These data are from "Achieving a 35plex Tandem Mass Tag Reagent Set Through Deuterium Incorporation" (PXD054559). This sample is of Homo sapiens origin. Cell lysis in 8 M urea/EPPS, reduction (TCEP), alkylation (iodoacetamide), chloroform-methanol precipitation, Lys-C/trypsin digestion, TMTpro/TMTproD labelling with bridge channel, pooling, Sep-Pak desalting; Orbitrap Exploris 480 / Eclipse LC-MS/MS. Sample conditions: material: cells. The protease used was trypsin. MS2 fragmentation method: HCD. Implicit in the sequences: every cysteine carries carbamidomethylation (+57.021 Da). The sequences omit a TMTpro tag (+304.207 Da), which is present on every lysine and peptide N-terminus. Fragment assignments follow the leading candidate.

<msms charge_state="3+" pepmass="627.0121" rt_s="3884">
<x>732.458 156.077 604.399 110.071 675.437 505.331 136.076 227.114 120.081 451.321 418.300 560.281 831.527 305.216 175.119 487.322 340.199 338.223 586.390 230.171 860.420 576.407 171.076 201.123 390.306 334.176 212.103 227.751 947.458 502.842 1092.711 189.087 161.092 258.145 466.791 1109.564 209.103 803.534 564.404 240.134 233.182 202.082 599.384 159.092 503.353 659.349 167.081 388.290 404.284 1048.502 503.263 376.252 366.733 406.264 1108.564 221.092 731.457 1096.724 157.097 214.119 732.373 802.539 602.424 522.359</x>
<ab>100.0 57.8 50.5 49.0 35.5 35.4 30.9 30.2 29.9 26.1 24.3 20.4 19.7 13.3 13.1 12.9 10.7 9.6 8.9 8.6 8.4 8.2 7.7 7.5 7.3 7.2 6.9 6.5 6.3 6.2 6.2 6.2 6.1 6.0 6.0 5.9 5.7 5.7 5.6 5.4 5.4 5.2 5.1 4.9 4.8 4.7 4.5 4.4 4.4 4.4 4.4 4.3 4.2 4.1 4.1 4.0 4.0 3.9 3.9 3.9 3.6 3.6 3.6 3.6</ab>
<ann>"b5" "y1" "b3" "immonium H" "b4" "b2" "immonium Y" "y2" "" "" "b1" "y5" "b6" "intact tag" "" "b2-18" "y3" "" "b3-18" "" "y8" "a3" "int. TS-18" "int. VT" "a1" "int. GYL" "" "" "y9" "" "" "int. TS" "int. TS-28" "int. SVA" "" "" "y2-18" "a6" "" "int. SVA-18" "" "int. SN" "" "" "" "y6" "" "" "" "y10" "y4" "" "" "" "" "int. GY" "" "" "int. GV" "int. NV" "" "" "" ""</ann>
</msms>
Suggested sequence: ISVAGVTSSNVGYLAH - 99%
Formula: C77[13C]7H136N20[15N]2O26; Calculated monoisotopic mass: 1878.0172 Da; Share of listed intensity explained: 75%; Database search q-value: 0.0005; Source protein: Aspartate aminotransferase, mitochondrial (GOT2, P00505); Neutral mass: 1878.014 Da